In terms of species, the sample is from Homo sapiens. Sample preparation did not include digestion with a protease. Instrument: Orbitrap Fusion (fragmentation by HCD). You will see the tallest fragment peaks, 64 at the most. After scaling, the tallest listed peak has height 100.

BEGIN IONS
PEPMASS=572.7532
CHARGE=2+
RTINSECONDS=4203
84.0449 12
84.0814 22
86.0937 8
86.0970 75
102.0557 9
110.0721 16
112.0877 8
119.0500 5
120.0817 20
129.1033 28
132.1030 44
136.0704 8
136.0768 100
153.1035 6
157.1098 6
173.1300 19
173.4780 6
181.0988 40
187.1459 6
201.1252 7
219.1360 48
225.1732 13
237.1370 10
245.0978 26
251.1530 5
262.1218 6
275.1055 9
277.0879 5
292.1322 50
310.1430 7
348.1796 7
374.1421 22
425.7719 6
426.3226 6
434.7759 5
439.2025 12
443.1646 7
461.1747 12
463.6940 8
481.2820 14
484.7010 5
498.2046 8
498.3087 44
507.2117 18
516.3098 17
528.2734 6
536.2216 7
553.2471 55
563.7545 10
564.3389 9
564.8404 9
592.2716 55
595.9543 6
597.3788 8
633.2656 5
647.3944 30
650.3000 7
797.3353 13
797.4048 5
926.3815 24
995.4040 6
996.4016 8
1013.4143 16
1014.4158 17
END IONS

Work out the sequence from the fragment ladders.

Precursor at m/z 572.7532 and 2+, hence neutral mass 1143.492 Da.

Here is the y series, read from the C-terminus and starting from water plus a proton (19.018):
y1 132.1030: +113.0852 = L/I
y2 219.1360: +87.0330 = S
y3 348.1796: +129.0436 = E
y5 592.2716: +244.0920 = a gap that could be M(+15.99) + P
Mass difference, last y ion to MH+: 552.23 = an unassigned stretch

Reading the b ions from the N-terminus, with a proton (1.007) as the start:
b2 292.1322: +291.1249 = a gap that could be Q + Y
b3 439.2025: +147.0703 = F
b4 553.2471: +114.0446 = N
b5 650.3000: +97.0529 = P
b6 797.3353: +147.0353 = M(+15.99)
b7 926.3815: +129.0462 = E
b8 1013.4143: +87.0328 = S
Interval from the last b ion to the full peptide (MH+ less H2O): 113.07 = L/I

Together the steps give <gap 291.1249>FNPM[Oxidation]ESL, with each open stretch written as its mass. Each L may be isoleucine.

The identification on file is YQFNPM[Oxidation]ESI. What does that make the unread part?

291.1249: YQ, 291.122 by calculation
The whole peptide comes to 1143.491 Da, against 1143.492 measured.

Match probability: 99%
Peak annotations: y1 at 132.1030, y2 at 219.1360, y3 at 348.1796, y5 at 592.2716, b2 at 292.1322, b3 at 439.2025, b4 at 553.2471, b5 at 650.3000, b6 at 797.3353, b7 at 926.3815, b8 at 1013.4143, y2-H2O at 201.1252, y5-CH4SO at 528.2734, b2-NH3 at 275.1055, b4-NH3 at 536.2216, b8-H2O at 995.4040, parent-H2O 2+ at 563.7545, int(PM[Oxidation]) at 245.0978, int(FN) at 262.1218, int(M[Oxidation]E) at 277.0879, int(PM[Oxidation]E) at 374.1421, int(PM[Oxidation]ES) at 461.1747, immonium E-H2O at 84.0449, immonium L/I at 86.0970, immonium E at 102.0557, immonium F at 120.0817, immonium Y at 136.0768, b8 13C at 1014.4158